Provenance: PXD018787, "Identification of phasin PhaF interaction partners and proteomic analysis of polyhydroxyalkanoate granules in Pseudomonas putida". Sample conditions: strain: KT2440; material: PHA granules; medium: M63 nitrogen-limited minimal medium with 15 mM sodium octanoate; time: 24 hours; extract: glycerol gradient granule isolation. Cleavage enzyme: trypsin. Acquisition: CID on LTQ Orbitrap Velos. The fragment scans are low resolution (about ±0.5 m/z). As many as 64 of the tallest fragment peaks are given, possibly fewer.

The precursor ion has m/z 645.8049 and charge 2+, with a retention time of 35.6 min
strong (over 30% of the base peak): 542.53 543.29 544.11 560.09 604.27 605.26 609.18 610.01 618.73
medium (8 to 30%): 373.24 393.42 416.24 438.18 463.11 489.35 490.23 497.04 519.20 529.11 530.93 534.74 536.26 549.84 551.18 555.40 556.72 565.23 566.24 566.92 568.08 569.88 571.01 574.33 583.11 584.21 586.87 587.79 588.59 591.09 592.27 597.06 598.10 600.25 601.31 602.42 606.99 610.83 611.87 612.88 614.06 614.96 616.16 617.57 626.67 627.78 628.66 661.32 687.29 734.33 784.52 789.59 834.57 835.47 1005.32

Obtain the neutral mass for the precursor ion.
Neutral mass: 1289.595 Da; formula: (m/z − 1.00728) × 2.

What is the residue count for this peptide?
11 amino acid residues.

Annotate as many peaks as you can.
489.35 y3
560.09 y4
661.32 y5
789.59 y6
1005.32 y8
373.24 b4

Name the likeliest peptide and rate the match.
  GEVSEQTAWQR: high

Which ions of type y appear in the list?
y3, y4, y5, y6 and y8.

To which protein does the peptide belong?
CN hydrolase domain-containing protein (PP_2005, Q88LD0), residues 309 to 319.